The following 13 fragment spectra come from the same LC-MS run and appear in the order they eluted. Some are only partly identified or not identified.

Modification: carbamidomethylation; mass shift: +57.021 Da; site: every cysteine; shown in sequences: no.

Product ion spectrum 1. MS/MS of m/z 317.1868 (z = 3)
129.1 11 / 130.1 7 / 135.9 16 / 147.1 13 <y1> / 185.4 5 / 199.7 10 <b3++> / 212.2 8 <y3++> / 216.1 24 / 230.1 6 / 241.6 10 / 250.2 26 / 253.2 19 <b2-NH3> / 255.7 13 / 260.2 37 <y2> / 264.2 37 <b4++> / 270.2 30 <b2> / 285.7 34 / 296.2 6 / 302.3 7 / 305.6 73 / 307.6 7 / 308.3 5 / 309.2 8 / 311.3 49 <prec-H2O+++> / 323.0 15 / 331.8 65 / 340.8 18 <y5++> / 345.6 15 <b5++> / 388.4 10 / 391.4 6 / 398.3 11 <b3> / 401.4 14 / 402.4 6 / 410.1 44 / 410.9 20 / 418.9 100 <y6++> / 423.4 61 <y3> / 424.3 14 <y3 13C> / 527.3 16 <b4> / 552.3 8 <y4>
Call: LRQEYLK
Reliability: 99%
Modified residues: none
Molecular formula: C43H72N12O12
Explained intensity: 51%
Measured neutral mass: 948.539 Da

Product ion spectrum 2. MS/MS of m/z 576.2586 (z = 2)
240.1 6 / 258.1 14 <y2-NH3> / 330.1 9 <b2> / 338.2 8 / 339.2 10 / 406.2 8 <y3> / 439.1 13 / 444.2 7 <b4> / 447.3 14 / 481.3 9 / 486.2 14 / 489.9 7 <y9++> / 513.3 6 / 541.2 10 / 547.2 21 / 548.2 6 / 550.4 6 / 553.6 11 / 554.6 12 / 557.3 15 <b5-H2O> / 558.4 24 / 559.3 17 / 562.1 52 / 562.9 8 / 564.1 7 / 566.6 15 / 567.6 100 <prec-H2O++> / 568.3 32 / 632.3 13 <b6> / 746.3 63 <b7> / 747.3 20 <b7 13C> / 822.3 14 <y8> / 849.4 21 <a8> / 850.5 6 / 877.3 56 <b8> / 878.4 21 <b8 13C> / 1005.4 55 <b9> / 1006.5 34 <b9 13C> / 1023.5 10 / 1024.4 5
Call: (+42.01)-MRGGMGNMQK
Reliability: 99%
Modified residues: acetylation on the N-terminus
Molecular formula: C44H78N16O14S3
Explained intensity: 59%
Measured neutral mass: 1150.503 Da

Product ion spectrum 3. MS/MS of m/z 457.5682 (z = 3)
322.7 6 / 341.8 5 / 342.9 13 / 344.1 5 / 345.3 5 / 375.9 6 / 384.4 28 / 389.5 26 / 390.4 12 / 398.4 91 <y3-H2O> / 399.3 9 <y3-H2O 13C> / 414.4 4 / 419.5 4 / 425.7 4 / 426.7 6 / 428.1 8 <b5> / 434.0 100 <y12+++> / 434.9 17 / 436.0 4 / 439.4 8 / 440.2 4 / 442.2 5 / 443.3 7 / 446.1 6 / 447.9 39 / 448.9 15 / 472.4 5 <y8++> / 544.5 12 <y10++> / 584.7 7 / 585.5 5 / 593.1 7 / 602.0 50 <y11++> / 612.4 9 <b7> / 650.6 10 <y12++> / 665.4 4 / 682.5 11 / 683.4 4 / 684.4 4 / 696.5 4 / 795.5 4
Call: APDGSPSDVERIK
Reliability: 99%
Modified residues: none
Molecular formula: C57H95N17O22
Explained intensity: 51%
Measured neutral mass: 1369.683 Da

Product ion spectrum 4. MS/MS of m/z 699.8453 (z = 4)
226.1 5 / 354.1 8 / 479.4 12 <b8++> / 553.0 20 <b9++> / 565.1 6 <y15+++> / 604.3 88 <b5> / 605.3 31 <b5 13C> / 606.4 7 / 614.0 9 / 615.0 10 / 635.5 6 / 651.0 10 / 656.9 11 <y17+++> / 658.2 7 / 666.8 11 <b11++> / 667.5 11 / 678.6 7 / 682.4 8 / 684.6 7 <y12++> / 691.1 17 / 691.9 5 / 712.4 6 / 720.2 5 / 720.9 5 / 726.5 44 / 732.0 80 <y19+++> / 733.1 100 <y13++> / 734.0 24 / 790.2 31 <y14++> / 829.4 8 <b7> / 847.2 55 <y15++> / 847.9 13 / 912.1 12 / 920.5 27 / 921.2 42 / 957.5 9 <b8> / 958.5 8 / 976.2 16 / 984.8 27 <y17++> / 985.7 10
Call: HGYFVPQQFNNPSNPEIHRQTTGK
Reliability: 90%
Modified residues: none
Molecular formula: C124H182N38O37
Explained intensity: 61%
Measured neutral mass: 2795.352 Da

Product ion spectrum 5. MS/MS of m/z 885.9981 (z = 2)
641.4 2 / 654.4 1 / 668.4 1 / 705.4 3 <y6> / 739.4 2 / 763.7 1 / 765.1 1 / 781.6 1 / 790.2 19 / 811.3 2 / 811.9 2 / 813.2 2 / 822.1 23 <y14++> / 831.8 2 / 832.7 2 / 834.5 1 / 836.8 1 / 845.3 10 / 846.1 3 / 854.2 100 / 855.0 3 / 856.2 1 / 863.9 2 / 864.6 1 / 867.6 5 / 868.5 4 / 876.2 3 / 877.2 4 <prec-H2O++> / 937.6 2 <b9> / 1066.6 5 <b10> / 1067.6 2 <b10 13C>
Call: AGLIRVTPEELRAM(+15.99)AK
Reliability: 90%
Modified residues: oxidation on M14
Molecular formula: C76H135N23O23S
Explained intensity: 18%
Measured neutral mass: 1769.982 Da

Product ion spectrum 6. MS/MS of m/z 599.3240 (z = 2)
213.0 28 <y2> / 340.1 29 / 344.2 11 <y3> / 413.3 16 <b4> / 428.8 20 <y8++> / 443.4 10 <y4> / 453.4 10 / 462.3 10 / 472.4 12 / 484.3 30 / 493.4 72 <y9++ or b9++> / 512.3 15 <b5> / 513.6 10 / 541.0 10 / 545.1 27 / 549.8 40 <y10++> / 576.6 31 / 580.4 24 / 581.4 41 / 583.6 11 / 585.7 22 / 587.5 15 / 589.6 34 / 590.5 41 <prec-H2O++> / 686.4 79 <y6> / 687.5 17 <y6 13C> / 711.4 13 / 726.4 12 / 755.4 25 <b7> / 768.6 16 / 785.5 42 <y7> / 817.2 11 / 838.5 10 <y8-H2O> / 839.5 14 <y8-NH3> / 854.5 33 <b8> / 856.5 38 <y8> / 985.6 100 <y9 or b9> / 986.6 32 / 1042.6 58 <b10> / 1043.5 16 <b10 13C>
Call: VLEAVSRVMGH
Reliability: 99%
Modified residues: none
Molecular formula: C51H88N16O15S
Explained intensity: 63%
Measured neutral mass: 1196.633 Da

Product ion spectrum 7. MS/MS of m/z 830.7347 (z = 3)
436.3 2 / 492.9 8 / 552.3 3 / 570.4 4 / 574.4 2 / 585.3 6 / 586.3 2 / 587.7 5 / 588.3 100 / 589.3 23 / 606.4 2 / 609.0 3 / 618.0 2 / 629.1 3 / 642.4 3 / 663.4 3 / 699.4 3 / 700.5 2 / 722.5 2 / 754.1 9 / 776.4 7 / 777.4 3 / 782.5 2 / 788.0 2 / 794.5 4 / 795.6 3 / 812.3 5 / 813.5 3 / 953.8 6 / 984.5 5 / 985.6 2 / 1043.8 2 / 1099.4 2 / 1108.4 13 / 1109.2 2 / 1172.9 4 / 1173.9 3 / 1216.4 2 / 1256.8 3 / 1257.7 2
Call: no peptide assigned
Measured neutral mass: 2489.182 Da

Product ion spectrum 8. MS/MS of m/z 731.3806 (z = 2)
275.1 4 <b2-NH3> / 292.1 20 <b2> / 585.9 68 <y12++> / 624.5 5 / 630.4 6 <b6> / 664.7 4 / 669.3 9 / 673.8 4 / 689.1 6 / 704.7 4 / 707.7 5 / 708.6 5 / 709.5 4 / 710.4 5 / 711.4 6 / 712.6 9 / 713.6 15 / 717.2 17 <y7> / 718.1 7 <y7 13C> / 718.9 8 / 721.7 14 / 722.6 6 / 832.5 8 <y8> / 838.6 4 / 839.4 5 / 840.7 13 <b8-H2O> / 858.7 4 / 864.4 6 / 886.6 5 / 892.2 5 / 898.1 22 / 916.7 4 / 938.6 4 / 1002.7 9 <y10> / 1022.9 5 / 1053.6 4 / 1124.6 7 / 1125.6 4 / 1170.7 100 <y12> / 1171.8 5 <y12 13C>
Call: YQPAGIDLASGIEK
Reliability: 90%
Modified residues: none
Molecular formula: C65H104N16O22
Explained intensity: 58%
Measured neutral mass: 1460.747 Da

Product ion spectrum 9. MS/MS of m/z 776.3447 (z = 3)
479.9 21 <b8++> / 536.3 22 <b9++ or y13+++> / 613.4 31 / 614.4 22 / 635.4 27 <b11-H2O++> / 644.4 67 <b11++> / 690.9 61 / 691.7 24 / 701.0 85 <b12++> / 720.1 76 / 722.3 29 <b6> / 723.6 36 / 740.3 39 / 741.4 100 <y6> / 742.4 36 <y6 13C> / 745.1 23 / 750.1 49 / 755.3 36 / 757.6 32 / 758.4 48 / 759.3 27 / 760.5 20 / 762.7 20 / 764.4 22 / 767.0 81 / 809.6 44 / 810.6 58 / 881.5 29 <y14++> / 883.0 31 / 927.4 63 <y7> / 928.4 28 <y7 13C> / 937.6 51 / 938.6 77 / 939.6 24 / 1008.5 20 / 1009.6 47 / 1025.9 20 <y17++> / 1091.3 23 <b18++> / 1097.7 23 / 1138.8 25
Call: M(+15.99)ETMGRHVISELWGCDFDK
Reliability: 85%
Lower-ranked matches: METM(+15.99)GRHVISELWGCDFDK, probability 15%
Modified residues: oxidation on M1
Molecular formula: C99H151N27O32S3
Explained intensity: 34%
Measured neutral mass: 2326.012 Da

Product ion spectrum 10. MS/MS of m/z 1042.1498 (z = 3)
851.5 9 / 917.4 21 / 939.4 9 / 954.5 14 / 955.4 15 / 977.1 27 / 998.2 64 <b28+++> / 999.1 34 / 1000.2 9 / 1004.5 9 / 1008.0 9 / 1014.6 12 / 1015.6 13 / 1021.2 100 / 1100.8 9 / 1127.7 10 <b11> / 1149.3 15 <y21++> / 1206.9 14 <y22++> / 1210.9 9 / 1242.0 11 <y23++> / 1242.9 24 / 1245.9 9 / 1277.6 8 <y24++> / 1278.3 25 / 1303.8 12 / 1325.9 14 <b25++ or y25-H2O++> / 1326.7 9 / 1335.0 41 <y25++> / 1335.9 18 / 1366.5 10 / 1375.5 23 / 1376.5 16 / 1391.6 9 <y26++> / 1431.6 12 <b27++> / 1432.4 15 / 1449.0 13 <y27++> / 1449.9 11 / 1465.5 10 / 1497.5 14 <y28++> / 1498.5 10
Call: MPDLNAADVEAAMRM(+15.99)VEGTARSM(+15.99)GIVIED
Reliability: 30%
Lower-ranked matches: MPDLNAADVEAAM(+15.99)RMVEGTARSM(+15.99)GIVIED, probability 30%; MPDLNAADVEAAM(+15.99)RM(+15.99)VEGTARSMGIVIED, probability 30%
Measured neutral mass: 3123.428 Da

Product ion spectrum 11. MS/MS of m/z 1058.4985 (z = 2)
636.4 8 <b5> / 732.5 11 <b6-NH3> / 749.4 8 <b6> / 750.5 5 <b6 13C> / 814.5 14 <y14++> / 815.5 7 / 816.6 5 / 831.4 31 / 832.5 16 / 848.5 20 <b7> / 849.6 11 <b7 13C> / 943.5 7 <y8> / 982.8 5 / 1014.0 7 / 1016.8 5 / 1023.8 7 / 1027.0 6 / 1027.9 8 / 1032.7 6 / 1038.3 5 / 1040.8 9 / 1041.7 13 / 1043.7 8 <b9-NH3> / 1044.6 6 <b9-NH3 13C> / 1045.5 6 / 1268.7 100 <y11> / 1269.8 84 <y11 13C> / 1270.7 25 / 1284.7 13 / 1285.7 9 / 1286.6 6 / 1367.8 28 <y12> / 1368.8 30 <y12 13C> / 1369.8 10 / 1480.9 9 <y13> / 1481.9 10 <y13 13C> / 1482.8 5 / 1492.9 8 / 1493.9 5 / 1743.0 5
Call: M(+15.99)NLNFIVPDINMTFGDMK
Reliability: 90%
Modified residues: oxidation on M1
Molecular formula: C93H146N22O28S3
Explained intensity: 62%
Measured neutral mass: 2114.982 Da

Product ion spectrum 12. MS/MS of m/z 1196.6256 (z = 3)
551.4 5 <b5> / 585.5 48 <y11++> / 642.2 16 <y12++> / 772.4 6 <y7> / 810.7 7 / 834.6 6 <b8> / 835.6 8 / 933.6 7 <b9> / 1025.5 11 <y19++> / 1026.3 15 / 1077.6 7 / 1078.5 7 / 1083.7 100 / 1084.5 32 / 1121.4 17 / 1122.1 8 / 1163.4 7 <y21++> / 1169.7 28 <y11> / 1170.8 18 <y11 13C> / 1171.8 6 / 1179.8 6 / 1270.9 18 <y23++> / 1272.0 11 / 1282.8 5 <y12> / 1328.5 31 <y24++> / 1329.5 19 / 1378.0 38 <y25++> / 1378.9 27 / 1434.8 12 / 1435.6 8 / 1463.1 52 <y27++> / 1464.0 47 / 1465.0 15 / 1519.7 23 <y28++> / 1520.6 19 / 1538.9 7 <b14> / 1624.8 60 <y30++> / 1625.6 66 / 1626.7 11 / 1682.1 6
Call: LNIPIIGIVDTNCDPDEIDVVIPANDDAIRAVK
Reliability: 90%
Modified residues: only the fixed ones
Molecular formula: C156H259N41O53S
Explained intensity: 46%
Measured neutral mass: 3586.855 Da

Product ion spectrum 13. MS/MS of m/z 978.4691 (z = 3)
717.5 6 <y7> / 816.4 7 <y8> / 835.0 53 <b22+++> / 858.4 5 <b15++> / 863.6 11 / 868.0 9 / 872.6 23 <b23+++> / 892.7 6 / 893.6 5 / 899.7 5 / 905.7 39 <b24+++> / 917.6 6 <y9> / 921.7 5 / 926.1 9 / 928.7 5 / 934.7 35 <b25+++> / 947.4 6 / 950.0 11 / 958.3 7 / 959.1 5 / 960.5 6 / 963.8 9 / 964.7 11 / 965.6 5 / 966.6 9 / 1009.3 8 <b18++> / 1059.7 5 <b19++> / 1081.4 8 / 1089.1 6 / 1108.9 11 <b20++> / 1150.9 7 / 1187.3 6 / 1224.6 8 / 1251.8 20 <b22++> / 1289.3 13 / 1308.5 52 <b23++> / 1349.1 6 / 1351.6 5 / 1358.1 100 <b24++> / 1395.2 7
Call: INLNISSEAHFAECEAETTVERLVSGG
Reliability: 90%
Modified residues: only the fixed ones
Molecular formula: C123H197N35O46S
Explained intensity: 66%
Measured neutral mass: 2932.385 Da

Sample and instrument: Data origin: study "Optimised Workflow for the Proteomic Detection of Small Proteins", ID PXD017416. This sample is of Bacillus subtilis subsp. subtilis str. 168 origin. The sample: strain: 168 trp+; material: cells (intracellular proteins); extract: Lys-C digest; method: LTQ Orbitrap Elite, CID. The fragmentation method was CID. Low-resolution MS/MS; allow 0.5 m/z on fragment masses.